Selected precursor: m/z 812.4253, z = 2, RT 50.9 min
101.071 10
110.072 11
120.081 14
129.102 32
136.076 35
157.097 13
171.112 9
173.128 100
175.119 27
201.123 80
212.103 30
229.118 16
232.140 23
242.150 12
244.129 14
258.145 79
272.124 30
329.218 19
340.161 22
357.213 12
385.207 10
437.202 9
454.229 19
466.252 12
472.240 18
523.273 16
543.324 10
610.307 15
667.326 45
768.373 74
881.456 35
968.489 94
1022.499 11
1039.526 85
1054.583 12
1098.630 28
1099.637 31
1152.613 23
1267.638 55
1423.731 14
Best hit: SLGVDLASLTGSGPHGR
Posterior probability: 0.99
PTMs: none; Monoisotopic mass: 1622.8376 Da; Intensity explained: 81%; Cleavages seen: 14 of 16; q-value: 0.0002; Protein: Dihydrolipoamide acetyltransferase component of pyruvate dehydrogenase complex (Synpcc7942_1068, Q31PC1); Residues: 142-158; Taxon: Synechococcus elongatus
Marked peaks: 110.072 immonium H, 129.102 internal GV-CO, 157.097 internal GV, 171.112 internal LG, 173.128 a2, 175.119 y1, 201.123 b2, 229.118 internal DL, 232.140 y2, 258.145 b3, 272.124 internal GVD, 329.218 a4, 357.213 b4, 385.207 internal LGVD, 454.229 b5-H2O, 466.252 y4, 472.240 b5, 523.273 y5, 610.307 y6, 667.326 y7, 768.373 y8, 881.456 y9, 968.489 y10, 1022.499 y11-NH3, 1039.526 y11, 1152.613 y12, 1267.638 y13, 1423.731 y15

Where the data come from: Species: Synechococcus elongatus PCC 7942 = FACHB-805. Sample details: strain: PCC 7942; material: isolated thylakoid membranes; genotype: wild type; medium: BG11; treatment: growth light (40 µmol photons m-2 s-1); time: 14 days. Proteolytic enzyme: trypsin. Note that the instrument was Q Exactive.